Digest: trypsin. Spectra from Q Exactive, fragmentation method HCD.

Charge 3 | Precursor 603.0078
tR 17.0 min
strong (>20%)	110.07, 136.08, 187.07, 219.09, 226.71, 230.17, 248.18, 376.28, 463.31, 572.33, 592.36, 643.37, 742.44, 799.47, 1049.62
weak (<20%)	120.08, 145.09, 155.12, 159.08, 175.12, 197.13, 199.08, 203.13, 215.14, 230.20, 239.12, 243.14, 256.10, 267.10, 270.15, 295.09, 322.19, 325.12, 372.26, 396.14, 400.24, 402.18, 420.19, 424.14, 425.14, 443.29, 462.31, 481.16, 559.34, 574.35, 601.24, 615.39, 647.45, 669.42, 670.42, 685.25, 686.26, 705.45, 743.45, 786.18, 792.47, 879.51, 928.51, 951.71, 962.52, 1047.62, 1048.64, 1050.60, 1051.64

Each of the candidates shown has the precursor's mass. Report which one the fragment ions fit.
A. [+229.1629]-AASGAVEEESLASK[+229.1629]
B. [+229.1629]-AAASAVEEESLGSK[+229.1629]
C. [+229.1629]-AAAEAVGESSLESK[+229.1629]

Which one? C, [+229.1629]-AAAEAVGESSLESK[+229.1629]. Ion matches (b and y): 4 for A, 4 for B and 13 for C.

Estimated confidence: very high
Assignments:
230.17,intact tag
372.26,b2
376.28,y1
443.29,b3
463.31,y2
572.33,b4
574.35,y3-18
592.36,y3
643.37,b5
705.45,y4
742.44,b6
743.45,b6+i
792.47,y5
799.47,b7
879.51,y6
928.51,b8